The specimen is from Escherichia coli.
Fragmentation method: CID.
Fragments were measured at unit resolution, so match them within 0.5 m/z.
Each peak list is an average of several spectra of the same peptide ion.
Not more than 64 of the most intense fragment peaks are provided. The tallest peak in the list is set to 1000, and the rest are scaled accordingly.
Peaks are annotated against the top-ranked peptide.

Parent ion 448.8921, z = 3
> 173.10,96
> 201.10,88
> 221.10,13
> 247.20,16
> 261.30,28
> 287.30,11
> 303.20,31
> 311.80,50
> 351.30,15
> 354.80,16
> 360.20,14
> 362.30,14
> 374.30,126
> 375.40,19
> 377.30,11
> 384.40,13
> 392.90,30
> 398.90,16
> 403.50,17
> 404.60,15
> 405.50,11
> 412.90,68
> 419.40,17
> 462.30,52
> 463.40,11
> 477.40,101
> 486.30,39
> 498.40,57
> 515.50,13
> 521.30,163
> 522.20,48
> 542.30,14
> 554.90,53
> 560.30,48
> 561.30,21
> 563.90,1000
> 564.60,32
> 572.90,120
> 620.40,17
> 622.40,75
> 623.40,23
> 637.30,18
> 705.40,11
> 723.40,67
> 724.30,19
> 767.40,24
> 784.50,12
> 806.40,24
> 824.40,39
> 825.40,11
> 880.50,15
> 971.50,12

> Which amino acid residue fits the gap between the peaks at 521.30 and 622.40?
The observed gap, 101.10, agrees with the residue mass of threonine (T), 101.05.

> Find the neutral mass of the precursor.
From (m/z − 1.00728) × 3 we get 1343.654 Da.

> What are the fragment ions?
- 303.20: y2 +QR
- 374.30: y3 +A
- 521.30: y4 +F
- 261.30: y4++
- 622.40: y5 +T
- 311.80: y5++
- 572.90: y9++
- 201.10: b2 +SL
- 560.30: b5 +MDL
- 723.40: b6 +Y
- 824.40: b7 +T
- 412.90: b7++
- 971.50: b8 +F
- 486.30: b8++
- 767.40: y6-H2O
- 498.40: y8-H2O++
- 563.90: y9-H2O++
- 806.40: b7-H2O
- 477.40: b8-H2O++
- 173.10: a2
- 375.40: y3 isotope
- 522.20: y4 isotope
- 561.30: b5 isotope
- 623.40: y5 isotope
- 724.30: b6 isotope
- 825.40: b7 isotope

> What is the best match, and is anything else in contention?
1. SLMDLYTFAQR - near certain, 99%

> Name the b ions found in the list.
b2, b5, b6, b7 and b8.

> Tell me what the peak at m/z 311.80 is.
You are looking at y5++ at m/z 311.80, which corresponds to the last 5 residues (TFAQR), charge 2+.